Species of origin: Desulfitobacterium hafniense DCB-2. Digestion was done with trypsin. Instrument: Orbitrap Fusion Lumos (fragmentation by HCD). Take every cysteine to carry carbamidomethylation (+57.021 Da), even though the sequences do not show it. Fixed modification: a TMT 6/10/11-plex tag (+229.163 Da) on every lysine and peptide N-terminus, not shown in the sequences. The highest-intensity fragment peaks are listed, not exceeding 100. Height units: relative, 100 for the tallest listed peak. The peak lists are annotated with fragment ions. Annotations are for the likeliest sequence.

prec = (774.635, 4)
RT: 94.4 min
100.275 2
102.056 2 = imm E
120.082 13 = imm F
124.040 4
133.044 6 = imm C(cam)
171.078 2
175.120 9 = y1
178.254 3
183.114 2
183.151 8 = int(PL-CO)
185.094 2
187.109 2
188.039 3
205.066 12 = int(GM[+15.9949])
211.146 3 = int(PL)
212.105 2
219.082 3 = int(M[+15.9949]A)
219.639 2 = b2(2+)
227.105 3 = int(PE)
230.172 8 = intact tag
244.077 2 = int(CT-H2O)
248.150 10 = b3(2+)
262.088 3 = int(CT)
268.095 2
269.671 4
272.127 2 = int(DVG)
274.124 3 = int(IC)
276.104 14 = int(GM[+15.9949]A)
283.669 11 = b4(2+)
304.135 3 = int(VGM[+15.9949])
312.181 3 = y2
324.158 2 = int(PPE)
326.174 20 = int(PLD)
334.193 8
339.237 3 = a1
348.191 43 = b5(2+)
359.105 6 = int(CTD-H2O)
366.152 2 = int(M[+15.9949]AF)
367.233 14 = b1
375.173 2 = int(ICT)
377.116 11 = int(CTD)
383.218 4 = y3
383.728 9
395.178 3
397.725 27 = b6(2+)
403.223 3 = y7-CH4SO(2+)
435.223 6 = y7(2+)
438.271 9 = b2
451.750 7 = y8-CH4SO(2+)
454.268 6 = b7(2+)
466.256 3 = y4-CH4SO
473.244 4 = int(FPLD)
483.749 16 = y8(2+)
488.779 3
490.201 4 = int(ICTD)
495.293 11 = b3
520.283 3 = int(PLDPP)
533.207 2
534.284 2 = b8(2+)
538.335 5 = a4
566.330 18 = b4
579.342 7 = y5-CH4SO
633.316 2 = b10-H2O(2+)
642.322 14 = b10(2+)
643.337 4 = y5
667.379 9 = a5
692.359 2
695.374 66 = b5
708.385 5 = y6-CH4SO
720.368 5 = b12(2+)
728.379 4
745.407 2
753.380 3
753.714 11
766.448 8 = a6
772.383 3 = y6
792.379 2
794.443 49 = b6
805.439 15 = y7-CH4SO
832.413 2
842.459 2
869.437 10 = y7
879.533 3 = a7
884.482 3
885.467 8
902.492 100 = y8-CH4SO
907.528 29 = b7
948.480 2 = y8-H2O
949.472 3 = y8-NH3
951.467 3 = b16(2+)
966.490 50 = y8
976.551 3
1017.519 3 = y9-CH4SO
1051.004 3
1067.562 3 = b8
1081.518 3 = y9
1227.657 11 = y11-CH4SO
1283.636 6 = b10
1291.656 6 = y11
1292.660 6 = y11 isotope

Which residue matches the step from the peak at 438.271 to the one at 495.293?
The interval measures 57.022 and matches glycine (G), residue mass 57.021.

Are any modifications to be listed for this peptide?
Yes, the following: oxidation on M13 and oxidation on M23.

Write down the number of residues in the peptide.
Its length is 26 residues.

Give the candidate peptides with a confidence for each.
HAGAEVICTDVGM[+15.9949]AFPLDPPELM[+15.9949]AHR (confidence 0.99)

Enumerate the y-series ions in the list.
y1, y2, y3, y5, y6, y7, y8, y9 and y11.